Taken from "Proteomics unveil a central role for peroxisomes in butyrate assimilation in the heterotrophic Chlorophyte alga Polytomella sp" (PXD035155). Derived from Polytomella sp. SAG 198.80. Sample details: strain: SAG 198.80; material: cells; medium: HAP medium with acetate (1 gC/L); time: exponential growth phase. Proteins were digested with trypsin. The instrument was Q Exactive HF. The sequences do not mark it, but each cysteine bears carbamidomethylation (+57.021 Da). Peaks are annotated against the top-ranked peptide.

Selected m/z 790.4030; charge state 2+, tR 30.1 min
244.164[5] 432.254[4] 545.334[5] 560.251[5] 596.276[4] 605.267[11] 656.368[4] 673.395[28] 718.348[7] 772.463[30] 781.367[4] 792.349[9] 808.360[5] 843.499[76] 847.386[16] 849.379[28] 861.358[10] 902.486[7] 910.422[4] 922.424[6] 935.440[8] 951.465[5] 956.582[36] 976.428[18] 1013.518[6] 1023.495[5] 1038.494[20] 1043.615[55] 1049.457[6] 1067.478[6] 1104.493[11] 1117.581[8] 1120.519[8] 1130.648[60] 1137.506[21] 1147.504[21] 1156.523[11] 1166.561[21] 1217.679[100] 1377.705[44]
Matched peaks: y4 432.254 | y5 545.334 | y6 673.395 | y7 772.463 | y8 843.499 | y9 956.582 | y10 1043.615 | y11 1130.648 | y12 1217.679 | y13 1377.705 | y6-17 656.368
Proposed peptide: TTCSSSLAVQLASVR [99%]
PTMs: only the fixed ones
Monoisotopic mass: 1578.8036 Da
Precursor error: -7.7 ppm
From protein: ArsA/GET3 Anion-transporting ATPase-like domain-containing protein (PPAR00522_LOCUS7764, A0A7S0UTW4)
Precursor neutral mass: 1578.791 Da
Order taken from the database: A12-R15